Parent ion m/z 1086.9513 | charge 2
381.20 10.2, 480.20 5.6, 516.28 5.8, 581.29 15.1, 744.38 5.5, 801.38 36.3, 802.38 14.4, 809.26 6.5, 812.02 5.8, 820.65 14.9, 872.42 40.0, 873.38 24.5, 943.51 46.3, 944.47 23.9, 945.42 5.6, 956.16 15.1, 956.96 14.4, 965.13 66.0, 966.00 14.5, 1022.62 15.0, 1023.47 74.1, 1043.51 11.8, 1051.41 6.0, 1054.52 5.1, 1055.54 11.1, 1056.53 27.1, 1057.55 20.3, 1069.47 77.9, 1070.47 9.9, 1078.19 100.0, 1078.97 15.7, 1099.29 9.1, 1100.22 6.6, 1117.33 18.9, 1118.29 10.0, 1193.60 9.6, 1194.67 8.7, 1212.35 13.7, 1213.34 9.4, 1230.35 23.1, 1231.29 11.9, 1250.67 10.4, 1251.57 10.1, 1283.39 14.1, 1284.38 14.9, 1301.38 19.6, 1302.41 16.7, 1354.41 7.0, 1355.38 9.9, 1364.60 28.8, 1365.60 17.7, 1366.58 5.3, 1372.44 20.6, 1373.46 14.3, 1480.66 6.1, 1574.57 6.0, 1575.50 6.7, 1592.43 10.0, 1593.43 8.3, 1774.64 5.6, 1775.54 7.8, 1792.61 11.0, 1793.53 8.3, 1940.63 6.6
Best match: EDC[Carbamidomethyl]EC[Carbamidomethyl]DNGHLAAGYTVFSK
Reliability: 0.99
Modifications: carbamidomethylation on C3 and carbamidomethylation on C5
Monoisotopic mass: 2171.8888 Da
Backbone bonds with an ion: 14 of 18
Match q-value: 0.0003
Measured neutral mass: 2171.888 Da
Identified fragments:
m/z 381.20: y3
m/z 480.20: y4
m/z 516.28: b4-H2O
m/z 581.29: y5
m/z 744.38: y6
m/z 801.38: y7
m/z 802.38: y7 M+1
m/z 809.26: b6
m/z 820.65: y15^2
m/z 872.42: y8
m/z 873.38: y8 M+1
m/z 943.51: y9
m/z 944.47: y9 M+1
m/z 965.13: y17^2
m/z 1022.62: y18^2
m/z 1056.53: y10
m/z 1057.55: y10 M+1
m/z 1078.19: prec-H2O^2
m/z 1099.29: b9-H2O
m/z 1117.33: b9
m/z 1118.29: b9 M+1
m/z 1193.60: y11
m/z 1194.67: y11 M+1
m/z 1212.35: b10-H2O
m/z 1230.35: b10
m/z 1231.29: b10 M+1
m/z 1250.67: y12
m/z 1251.57: y12 M+1
m/z 1283.39: b11-H2O
m/z 1284.38: b11-NH3
m/z 1301.38: b11
m/z 1302.41: b11 M+1
m/z 1354.41: b12-H2O
m/z 1355.38: b12-NH3
m/z 1364.60: y13
m/z 1365.60: y13 M+1
m/z 1372.44: b12
m/z 1373.46: b12 M+1
m/z 1574.57: b14-H2O
m/z 1575.50: b14-NH3
m/z 1592.43: b14
m/z 1593.43: b14 M+1
m/z 1774.64: b16-H2O
m/z 1775.54: b16-NH3
m/z 1792.61: b16
m/z 1793.53: b16 M+1

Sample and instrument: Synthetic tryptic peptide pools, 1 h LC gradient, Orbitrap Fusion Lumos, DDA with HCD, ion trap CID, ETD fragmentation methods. Recorded for this sample: run type: standard; material: synthetic tryptic peptide pool. Dissociation method: CID. Fragment tolerance: 0.5 m/z. Origin: chemical peptide synthesis.